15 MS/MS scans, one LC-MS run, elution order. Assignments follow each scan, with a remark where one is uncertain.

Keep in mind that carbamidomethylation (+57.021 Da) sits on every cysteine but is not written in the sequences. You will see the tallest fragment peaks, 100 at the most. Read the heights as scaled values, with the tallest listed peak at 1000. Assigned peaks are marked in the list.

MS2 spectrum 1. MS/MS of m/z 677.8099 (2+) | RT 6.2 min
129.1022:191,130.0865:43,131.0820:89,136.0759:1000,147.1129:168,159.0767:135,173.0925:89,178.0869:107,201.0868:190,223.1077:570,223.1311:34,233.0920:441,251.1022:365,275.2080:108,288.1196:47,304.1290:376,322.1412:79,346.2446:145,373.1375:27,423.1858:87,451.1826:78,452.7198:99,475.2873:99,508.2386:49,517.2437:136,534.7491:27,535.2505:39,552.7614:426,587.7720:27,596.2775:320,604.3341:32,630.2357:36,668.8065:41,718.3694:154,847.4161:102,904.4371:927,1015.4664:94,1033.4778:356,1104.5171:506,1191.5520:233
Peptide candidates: unidentified

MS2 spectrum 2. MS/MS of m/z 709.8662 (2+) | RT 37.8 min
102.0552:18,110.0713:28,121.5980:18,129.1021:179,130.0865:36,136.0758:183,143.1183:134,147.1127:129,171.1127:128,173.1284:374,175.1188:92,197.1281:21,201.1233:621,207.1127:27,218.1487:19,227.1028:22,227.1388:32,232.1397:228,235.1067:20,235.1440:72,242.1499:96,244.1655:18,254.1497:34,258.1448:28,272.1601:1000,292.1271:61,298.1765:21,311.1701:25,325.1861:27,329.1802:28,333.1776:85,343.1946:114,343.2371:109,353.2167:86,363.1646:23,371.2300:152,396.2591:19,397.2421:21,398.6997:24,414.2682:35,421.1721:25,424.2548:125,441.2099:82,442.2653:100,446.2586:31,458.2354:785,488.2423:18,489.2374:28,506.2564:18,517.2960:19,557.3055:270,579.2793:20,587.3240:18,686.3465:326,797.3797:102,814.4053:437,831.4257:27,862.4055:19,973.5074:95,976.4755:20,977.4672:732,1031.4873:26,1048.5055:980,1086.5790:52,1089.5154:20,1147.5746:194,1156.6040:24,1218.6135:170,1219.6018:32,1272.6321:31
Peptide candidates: none found

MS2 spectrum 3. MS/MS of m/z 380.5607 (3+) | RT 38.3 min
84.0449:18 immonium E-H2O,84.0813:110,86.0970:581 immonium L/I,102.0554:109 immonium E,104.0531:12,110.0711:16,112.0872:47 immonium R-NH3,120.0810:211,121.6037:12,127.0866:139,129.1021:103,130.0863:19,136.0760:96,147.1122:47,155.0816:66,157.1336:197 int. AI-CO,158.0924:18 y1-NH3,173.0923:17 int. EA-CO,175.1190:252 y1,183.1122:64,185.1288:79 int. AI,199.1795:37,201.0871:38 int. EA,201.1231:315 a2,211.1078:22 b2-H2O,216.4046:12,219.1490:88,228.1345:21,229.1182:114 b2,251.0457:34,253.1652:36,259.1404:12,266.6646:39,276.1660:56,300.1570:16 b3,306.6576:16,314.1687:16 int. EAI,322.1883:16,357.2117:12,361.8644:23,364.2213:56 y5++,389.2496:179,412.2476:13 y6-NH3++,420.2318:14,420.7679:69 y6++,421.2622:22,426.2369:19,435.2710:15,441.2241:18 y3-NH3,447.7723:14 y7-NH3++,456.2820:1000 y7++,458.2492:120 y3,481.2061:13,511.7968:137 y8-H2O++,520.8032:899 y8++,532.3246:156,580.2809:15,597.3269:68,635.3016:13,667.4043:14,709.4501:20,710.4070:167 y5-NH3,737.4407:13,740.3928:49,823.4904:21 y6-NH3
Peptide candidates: {"VEAIVR(me)PWR": "likely, 75%"}

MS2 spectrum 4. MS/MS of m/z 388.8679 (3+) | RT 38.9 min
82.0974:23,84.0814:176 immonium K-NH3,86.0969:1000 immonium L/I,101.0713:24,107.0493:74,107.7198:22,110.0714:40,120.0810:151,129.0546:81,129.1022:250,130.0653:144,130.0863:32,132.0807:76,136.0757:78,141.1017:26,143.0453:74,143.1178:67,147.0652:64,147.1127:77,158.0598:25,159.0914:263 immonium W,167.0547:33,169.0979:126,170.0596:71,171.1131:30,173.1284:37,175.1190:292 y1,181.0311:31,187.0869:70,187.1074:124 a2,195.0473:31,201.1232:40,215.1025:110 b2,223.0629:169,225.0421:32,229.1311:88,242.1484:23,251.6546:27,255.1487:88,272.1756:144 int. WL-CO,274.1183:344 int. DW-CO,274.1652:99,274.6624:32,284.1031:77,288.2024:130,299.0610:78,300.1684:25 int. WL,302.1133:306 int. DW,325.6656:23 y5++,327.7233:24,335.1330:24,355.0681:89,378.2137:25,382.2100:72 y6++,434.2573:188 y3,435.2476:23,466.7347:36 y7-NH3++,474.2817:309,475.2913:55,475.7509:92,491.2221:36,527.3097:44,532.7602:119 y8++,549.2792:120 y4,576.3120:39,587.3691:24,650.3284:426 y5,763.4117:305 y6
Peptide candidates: {"VDWLTDKMR as its M+1 isotope": "confident, 99%"}
Modified residues: none
Cleavages seen: 7 of 8

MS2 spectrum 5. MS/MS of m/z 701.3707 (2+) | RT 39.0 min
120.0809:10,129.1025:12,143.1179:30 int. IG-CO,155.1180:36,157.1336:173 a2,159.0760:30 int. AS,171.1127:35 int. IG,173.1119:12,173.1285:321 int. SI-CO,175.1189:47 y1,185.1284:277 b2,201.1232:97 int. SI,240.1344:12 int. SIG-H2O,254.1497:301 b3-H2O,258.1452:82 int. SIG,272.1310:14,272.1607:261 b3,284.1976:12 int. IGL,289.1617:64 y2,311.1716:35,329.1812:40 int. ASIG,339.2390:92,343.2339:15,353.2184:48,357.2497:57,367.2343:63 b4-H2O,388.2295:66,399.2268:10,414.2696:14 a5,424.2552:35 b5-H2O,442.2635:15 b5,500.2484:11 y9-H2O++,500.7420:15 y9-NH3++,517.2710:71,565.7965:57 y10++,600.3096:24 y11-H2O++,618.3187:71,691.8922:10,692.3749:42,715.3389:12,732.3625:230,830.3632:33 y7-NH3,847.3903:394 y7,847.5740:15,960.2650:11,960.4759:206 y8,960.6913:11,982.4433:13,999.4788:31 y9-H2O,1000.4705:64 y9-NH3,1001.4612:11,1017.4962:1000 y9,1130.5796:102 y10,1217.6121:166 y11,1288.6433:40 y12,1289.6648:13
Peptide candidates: {"LASIGLE(me)NTEANR": "possible, 45%", "LASIGLENTE(me)ANR": "possible, 45%"}
Positional isomers that this scan does not fully resolve.

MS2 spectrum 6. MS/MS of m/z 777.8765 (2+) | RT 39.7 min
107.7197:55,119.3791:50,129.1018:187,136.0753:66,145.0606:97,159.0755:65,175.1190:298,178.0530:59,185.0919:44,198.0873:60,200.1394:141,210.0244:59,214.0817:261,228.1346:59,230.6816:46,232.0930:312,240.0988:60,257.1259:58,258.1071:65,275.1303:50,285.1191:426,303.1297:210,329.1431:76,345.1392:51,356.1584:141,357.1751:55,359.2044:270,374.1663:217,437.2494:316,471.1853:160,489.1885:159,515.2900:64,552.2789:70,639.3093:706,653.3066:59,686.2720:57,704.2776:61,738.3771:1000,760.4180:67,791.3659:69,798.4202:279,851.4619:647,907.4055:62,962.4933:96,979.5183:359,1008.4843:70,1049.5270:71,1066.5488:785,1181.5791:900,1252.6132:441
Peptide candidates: not identified

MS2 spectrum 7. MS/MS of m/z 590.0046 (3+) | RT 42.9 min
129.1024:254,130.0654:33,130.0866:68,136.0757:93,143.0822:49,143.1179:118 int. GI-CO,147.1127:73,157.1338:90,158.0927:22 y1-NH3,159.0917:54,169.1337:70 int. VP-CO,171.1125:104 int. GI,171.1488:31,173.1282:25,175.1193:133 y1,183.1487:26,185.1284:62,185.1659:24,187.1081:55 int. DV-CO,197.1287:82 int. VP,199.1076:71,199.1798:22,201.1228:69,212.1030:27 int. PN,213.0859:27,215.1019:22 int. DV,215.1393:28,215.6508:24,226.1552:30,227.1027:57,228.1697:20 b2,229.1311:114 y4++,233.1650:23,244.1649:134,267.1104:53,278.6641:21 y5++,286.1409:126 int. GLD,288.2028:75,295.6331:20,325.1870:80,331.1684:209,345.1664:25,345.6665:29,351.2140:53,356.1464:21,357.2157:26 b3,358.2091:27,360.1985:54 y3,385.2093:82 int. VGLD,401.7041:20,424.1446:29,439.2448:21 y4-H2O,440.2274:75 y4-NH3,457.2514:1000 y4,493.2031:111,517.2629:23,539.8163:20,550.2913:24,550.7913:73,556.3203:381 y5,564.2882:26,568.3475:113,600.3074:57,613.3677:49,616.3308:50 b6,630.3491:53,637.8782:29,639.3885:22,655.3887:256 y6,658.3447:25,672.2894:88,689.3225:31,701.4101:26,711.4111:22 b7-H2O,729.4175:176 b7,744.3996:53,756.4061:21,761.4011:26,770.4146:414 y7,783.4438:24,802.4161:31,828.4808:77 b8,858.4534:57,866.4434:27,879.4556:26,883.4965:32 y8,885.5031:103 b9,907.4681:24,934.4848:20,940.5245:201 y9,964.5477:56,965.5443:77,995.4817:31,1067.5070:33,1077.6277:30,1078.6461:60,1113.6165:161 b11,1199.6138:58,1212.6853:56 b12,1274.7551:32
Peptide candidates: {"VKQ(deam)TTGIVGLDVVPNAR": "confident, 98%"}
Modified residues: deamidation on Q3
Mass error: +1.7 ppm
Cleavages seen: 12 of 16

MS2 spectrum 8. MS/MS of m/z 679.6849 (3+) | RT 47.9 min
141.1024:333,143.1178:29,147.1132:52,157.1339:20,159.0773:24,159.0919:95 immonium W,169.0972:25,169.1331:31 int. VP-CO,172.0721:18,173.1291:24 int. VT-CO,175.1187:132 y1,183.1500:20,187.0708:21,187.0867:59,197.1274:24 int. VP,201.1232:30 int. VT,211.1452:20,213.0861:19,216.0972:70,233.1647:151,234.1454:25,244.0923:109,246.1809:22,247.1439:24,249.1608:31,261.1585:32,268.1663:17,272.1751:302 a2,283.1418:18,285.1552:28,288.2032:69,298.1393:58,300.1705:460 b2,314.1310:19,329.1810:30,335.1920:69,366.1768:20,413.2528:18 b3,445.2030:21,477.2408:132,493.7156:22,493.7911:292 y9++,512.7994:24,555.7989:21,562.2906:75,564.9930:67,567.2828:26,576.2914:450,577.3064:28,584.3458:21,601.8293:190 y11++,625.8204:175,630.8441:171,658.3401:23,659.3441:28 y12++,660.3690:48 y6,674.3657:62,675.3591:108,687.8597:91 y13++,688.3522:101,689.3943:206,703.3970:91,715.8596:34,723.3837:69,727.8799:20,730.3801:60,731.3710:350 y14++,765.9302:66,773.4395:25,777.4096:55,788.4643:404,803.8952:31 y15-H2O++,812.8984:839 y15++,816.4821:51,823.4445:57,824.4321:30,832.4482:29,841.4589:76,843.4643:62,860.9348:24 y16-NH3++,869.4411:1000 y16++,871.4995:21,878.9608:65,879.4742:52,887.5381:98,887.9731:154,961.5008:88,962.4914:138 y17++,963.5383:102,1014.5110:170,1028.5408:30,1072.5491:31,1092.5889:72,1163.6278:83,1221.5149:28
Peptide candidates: {"IWIYSGDTDGR(me)VPVTSTR": "likely, 80%"}

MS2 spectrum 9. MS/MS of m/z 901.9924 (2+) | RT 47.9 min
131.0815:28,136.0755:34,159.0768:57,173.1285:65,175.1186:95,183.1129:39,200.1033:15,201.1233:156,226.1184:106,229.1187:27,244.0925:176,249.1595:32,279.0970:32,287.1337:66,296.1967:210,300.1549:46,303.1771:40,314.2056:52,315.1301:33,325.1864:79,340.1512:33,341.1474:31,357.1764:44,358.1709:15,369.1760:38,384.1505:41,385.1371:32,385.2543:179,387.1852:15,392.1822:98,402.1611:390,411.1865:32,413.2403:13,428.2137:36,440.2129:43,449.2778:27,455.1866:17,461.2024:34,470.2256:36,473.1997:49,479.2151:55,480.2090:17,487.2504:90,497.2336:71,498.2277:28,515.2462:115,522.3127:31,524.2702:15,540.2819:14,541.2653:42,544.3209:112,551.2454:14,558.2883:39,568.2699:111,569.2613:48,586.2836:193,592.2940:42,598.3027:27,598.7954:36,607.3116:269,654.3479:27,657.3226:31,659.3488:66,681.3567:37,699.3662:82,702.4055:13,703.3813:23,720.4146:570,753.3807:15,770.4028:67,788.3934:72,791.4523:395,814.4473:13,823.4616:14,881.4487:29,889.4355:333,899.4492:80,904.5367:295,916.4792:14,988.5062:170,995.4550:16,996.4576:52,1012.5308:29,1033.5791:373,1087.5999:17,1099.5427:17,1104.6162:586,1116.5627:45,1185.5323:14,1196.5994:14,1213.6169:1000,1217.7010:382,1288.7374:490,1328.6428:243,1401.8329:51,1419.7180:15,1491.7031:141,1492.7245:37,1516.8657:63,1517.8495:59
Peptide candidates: not identified

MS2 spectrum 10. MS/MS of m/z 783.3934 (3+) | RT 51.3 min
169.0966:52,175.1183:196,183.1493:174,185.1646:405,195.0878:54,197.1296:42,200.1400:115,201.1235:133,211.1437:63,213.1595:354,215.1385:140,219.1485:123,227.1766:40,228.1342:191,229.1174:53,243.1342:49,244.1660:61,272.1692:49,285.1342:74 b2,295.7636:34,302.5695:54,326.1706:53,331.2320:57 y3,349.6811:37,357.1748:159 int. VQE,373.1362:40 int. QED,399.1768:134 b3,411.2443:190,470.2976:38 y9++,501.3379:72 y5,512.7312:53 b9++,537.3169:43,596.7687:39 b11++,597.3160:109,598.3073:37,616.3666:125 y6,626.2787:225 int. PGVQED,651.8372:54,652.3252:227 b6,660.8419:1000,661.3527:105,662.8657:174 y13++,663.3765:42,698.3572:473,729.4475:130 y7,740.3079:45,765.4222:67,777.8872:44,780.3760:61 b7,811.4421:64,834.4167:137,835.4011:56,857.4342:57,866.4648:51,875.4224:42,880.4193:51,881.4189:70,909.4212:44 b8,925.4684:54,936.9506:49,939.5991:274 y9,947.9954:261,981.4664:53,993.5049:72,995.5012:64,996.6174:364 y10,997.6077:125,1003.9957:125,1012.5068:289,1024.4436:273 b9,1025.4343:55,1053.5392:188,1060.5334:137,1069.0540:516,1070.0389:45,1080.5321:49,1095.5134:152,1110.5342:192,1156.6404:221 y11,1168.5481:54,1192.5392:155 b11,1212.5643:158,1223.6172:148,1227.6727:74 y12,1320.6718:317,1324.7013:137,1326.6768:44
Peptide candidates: {"FHNPGVQEDPACGPLLDAVAIK": "confident, 99%"}
Modified residues: only the fixed ones
Mass error: -2.0 ppm
Cleavages seen: 14 of 21

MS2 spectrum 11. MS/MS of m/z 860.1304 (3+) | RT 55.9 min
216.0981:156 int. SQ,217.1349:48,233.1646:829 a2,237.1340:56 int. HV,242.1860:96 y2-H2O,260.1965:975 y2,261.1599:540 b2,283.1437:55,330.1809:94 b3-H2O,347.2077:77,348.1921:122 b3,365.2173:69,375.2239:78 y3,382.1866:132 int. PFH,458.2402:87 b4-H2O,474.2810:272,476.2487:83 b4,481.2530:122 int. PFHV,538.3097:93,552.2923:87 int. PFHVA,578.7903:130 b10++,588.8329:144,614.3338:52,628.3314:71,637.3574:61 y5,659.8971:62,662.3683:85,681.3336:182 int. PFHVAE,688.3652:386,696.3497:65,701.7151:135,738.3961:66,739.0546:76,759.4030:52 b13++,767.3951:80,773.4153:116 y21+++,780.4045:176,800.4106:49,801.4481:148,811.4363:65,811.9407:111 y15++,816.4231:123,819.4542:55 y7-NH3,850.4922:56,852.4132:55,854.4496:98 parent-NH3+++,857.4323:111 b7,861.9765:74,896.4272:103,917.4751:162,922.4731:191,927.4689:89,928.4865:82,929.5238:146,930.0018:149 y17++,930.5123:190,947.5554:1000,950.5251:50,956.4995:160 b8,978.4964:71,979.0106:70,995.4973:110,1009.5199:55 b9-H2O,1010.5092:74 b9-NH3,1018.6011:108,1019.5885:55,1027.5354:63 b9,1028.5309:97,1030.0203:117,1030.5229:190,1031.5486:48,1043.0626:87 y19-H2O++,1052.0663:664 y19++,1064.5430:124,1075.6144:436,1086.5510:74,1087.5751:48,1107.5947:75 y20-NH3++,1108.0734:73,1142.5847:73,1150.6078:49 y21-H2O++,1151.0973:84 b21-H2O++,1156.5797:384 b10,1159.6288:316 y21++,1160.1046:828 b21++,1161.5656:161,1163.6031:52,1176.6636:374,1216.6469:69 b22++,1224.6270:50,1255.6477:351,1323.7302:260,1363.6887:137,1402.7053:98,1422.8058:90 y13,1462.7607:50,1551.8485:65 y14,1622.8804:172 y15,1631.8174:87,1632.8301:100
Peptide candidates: {"FLSQPFHVAEIFTGAPGK(me)YVDLK": "likely, 80%"}

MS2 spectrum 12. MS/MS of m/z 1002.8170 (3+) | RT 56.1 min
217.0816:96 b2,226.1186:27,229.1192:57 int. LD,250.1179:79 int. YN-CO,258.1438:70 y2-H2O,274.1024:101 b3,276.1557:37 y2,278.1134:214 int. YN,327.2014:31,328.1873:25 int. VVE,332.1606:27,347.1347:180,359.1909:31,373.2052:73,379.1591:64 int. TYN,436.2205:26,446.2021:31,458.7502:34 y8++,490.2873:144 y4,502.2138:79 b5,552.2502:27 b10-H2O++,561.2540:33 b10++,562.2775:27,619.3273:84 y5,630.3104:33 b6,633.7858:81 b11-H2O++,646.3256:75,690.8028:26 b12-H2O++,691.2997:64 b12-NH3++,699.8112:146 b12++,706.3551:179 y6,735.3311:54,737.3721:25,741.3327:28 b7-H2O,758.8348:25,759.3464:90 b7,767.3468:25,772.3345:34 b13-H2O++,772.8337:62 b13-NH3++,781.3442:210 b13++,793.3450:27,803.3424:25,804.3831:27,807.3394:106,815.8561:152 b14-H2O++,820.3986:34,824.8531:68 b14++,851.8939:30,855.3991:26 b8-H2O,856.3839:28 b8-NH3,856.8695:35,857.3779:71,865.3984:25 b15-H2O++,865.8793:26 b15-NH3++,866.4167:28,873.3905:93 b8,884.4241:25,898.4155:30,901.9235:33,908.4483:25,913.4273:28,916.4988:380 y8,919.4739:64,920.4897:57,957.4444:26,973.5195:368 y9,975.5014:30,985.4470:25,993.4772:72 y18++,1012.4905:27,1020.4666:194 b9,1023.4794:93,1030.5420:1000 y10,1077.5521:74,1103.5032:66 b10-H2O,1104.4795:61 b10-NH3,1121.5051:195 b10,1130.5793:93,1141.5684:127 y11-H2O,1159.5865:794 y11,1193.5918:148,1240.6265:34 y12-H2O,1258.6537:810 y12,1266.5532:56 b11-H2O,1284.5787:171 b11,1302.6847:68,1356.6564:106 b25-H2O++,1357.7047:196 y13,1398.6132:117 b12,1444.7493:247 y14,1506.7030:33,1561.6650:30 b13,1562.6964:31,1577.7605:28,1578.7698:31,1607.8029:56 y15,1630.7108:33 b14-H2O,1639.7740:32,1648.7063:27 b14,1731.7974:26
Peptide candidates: {"TDGLDKENFTYNYSVVEGGPLSETLEK as its M+1 isotope": "confident, 99%"}
Modified residues: none
Cleavages seen: 21 of 26

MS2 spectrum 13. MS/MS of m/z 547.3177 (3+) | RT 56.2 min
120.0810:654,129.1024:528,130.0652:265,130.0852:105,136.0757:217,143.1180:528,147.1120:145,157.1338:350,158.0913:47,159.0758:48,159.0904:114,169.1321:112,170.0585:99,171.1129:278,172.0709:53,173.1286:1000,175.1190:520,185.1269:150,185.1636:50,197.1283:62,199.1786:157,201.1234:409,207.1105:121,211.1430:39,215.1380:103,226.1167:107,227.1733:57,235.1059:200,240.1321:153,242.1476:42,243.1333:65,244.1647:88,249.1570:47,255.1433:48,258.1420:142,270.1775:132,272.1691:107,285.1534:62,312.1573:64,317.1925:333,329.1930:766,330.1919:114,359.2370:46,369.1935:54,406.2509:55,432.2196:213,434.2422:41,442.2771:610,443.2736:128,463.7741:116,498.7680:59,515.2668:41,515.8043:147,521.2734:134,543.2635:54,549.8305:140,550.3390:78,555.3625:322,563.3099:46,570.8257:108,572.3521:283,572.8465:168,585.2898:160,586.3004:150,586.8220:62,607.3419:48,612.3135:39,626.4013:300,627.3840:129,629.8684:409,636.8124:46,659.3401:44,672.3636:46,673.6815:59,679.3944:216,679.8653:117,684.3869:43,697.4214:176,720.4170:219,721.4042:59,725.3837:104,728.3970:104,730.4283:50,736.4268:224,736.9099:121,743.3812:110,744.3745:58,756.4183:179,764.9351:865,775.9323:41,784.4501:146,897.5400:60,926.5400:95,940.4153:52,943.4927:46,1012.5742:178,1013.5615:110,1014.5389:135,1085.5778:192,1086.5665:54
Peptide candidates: unassigned

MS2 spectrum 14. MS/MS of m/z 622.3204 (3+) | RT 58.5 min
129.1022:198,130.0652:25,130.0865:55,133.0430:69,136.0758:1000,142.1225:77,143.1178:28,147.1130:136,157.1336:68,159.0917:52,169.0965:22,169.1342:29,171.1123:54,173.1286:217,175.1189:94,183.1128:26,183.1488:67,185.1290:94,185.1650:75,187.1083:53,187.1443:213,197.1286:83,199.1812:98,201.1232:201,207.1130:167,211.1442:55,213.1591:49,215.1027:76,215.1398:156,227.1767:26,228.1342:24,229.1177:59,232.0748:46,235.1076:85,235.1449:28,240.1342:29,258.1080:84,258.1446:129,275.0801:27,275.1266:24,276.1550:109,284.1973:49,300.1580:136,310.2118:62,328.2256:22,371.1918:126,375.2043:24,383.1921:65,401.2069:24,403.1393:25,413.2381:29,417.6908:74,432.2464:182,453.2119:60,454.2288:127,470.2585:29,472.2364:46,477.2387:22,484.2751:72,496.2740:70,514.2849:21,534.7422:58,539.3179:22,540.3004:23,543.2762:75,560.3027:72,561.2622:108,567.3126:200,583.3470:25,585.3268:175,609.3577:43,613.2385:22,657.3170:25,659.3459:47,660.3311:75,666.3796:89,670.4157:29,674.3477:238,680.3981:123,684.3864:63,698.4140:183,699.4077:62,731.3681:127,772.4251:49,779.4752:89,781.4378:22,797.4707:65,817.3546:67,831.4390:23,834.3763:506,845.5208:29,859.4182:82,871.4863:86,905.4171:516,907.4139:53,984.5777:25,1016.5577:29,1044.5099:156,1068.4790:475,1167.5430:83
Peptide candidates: no reliable match

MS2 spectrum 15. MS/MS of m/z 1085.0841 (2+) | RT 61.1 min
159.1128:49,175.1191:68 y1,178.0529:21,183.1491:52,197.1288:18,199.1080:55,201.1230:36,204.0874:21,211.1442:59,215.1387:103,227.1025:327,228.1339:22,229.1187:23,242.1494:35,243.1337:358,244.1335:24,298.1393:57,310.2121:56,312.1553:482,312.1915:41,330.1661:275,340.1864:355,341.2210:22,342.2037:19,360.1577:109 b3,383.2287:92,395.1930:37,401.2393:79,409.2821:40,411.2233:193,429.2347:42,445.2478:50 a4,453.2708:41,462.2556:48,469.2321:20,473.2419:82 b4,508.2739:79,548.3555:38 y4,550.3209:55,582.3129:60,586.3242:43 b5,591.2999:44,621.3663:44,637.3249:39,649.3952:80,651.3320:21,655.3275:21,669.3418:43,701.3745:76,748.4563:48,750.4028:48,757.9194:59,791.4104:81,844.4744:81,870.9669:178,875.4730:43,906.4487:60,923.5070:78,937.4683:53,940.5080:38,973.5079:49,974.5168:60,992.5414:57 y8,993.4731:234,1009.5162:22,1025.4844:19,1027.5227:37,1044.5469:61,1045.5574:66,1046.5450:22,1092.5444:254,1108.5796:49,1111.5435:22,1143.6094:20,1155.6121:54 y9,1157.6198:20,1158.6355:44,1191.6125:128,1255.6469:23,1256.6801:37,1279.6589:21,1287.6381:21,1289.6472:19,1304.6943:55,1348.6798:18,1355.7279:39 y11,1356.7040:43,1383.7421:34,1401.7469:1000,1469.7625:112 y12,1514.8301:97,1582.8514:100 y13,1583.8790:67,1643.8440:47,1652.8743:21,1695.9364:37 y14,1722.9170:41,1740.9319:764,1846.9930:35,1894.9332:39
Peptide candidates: {"LMDIIINSLYSNKDIFLR as its M+1 isotope": "likely, 70%"}

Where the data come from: The peptides result from digestion with trypsin. Measurements were performed with Q Exactive HF as the instrument.